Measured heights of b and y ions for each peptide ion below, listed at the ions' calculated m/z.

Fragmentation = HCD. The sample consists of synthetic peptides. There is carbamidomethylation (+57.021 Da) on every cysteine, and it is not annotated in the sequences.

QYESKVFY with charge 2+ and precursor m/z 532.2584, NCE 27
(182.08,100)[y1]  (292.13,10)[b2]  (329.15,70)[y2]
(428.22,6)[y3]  (441.72,10)[b7²⁺]  (556.31,17)[y4]
(643.34,51)[y5]  (735.37,12)[b6]  (772.39,53)[y6]
(882.44,10)[b7]  (935.45,12)[y7]

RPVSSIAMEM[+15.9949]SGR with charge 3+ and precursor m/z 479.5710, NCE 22
(175.12,1)[y1]  (232.14,6)[y2]  (233.61,3)[y4²⁺]
(264.15,2)[b5²⁺]  (298.13,12)[y5²⁺]  (319.17,21)[y3]
(320.69,9)[b6²⁺]  (353.23,3)[b3]  (356.21,39)[b7²⁺]
(363.65,50)[y6²⁺]  (399.17,29)[y7²⁺]  (421.73,6)[b8²⁺]
(440.26,3)[b4]  (455.71,1)[y8²⁺]  (466.21,45)[y4]
(486.25,9)[b9²⁺]  (527.29,58)[b5]  (559.77,4)[b10²⁺]
(595.25,89)[y5]  (640.38,90)[b6]  (711.41,100)[b7]
(726.29,75)[y6]  (797.33,43)[y7]  (842.46,20)[b8]
(971.50,3)[b9]

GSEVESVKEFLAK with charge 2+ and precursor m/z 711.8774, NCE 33
(145.06,27)[b2]  (147.11,83)[y1]  (218.15,57)[y2]
(274.10,88)[b3]  (331.23,15)[y3]  (373.17,28)[b4]
(478.30,28)[y4]  (502.21,10)[b5]  (525.80,23)[y9²⁺]
(546.76,3)[b10²⁺]  (575.33,39)[y10²⁺]  (607.34,31)[y5]
(639.85,24)[y11²⁺]  (683.37,18)[y12²⁺]  (735.44,53)[y6]
(834.51,23)[y7]  (921.54,81)[y8]  (945.45,16)[b9]
(1050.58,100)[y9]  (1092.52,15)[b10]  (1149.65,23)[y10]
(1205.60,11)[b11]  (1276.64,5)[b12]  (1278.69,4)[y11]

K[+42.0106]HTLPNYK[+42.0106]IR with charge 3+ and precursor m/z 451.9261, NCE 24
(175.12,26)[y1]  (229.66,4)[y3²⁺]  (261.66,4)[b4²⁺]
(288.20,90)[y2]  (308.17,25)[b2]  (310.18,7)[b5²⁺]
(311.19,20)[y4²⁺]  (367.20,5)[b6²⁺]  (409.22,27)[b3]
(416.74,48)[y6²⁺]  (448.73,4)[b7²⁺]  (458.31,77)[y3]
(522.30,100)[b4]  (533.79,2)[b8²⁺]  (619.36,3)[b5]
(621.37,69)[y4]  (733.40,41)[b6]  (735.41,31)[y5]
(832.47,7)[y6]  (896.46,38)[b7]  (1066.57,2)[b8]

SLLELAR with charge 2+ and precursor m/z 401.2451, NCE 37
(175.12,69)[y1]  (201.12,36)[b2]  (246.16,12)[y2]
(359.24,56)[y3]  (488.28,66)[y4]  (601.37,100)[y5]
(714.45,2)[y6]

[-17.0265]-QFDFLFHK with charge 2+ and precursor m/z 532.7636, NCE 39
(147.11,21)[y1]  (259.11,46)[b2]  (272.67,1)[y4²⁺]
(284.17,100)[y2]  (346.20,7)[y5²⁺]  (374.13,36)[b3]
(403.71,3)[y6²⁺]  (431.24,43)[y3]  (521.20,7)[b4]
(544.32,29)[y4]  (691.39,11)[y5]  (806.42,8)[y6]